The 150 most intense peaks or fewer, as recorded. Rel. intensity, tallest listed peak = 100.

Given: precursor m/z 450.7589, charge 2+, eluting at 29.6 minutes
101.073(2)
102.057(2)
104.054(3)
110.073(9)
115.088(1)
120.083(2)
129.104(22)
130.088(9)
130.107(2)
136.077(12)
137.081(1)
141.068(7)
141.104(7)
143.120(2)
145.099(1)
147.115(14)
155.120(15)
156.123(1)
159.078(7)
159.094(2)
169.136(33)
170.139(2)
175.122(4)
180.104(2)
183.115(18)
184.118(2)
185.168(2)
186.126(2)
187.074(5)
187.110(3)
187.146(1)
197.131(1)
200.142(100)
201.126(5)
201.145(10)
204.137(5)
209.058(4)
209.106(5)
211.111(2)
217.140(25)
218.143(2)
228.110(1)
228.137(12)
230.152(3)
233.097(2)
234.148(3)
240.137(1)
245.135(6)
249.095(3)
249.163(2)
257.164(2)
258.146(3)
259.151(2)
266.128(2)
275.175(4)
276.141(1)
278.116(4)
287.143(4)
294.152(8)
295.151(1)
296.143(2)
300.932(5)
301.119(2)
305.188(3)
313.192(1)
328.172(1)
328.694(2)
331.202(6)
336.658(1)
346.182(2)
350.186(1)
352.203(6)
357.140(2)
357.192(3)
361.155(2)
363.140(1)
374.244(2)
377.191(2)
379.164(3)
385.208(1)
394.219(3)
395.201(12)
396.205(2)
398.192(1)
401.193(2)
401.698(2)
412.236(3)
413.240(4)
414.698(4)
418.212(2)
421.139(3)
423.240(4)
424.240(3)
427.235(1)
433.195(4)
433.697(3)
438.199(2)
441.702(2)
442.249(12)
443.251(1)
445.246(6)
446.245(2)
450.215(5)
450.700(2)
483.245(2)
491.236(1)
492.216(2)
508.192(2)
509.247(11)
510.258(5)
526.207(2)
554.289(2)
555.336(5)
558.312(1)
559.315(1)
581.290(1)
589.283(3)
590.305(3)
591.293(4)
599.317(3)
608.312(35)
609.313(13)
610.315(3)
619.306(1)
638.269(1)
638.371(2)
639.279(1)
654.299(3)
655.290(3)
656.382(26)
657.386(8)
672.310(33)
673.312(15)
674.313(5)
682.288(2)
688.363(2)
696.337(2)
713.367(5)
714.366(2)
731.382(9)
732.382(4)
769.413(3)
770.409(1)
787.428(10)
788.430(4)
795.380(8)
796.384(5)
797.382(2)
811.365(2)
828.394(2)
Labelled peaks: [(147.12, "y1 +K"), (234.15, "y2 +S"), (305.19, "y3 +A"), (442.25, "y4 +H"), (555.34, "y5 +I"), (656.38, "y6 +T"), (328.69, "y6++"), (787.43, "y7 +M"), (394.22, "y7++"), (245.14, "b2 +LM"), (346.18, "b3 +T"), (129.10, "y1-H2O"), (130.09, "y1-NH3"), (638.37, "y6-H2O"), (769.41, "y7-H2O"), (385.21, "y7-H2O++"), (328.17, "b3-H2O"), (217.14, "a2"), (104.05, "imm. M"), (110.07, "imm. H"), (130.11, "y1-H2O iso1"), (218.14, "a2 iso1"), (443.25, "y4 iso1"), (657.39, "y6 iso1"), (788.43, "y7 iso1")]
Proposed peptides: {"LMTIHASK": "firm"}
Mods: none; Formula: C39H69N11O11S; Monoisotopic mass: 899.4899 Da; Precursor mass error: +14.8 ppm; Precursor neutral mass: 899.503 Da; Residues whose order the peaks leave open: none

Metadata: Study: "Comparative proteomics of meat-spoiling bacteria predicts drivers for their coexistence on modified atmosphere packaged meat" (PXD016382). The proteins underwent trypsin digestion. Fragment spectra were generated by HCD and measured on Q Exactive HF-X.